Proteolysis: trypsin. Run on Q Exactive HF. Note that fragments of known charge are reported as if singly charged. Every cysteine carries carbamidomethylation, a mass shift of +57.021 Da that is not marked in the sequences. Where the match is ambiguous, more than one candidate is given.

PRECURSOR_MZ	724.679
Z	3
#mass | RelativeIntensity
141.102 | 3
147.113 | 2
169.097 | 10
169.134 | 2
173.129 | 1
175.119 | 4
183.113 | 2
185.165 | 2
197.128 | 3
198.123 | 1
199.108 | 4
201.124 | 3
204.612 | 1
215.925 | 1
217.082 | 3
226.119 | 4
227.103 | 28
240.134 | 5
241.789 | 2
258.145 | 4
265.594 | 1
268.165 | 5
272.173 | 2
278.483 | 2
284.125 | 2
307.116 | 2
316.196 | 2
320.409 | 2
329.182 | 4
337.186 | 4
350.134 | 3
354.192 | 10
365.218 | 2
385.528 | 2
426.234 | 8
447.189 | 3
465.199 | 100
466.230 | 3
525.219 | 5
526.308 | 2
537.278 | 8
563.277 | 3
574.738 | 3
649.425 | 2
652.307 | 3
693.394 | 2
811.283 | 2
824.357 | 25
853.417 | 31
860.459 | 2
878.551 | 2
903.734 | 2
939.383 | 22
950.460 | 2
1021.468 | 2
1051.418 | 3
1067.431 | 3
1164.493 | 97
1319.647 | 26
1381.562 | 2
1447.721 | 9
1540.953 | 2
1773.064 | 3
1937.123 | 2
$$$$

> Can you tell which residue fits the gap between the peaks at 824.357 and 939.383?
A residue mass of 115.027, that of aspartate (D), matches the observed gap of 115.026.

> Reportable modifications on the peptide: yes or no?
Negative.

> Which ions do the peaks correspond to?
* 1164.49 = y10
* 824.36 = y7
* 939.38 = y8
* 426.23 = b5
* 537.28 = y4
* 240.13 = b3-H2O
* 525.22 = y9-H2O^2
* 268.17 = int(APV)
* 226.12 = int(GAP)
* 175.12 = y1
* 258.15 = b3
* 329.18 = b4
* 1067.43 = y9
* 652.31 = y5
* 201.12 = b2
* 693.39 = b8
* 183.11 = b2-H2O
* 365.22 = int(APVP)
* 173.13 = a2

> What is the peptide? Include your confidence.
VTGAPVPAVSEPQDGDDFQSR
Est. probability: 0.99
Close rivals: none close

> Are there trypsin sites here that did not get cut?
It has none.

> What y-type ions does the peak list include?
y1, y4, y5, y7, y8, y9 and y10.

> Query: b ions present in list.
b2, b3, b4, b5 and b8.

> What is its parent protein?
Small ribosomal subunit protein uS2m (Mrps2, Q924T2), residues 38 to 58.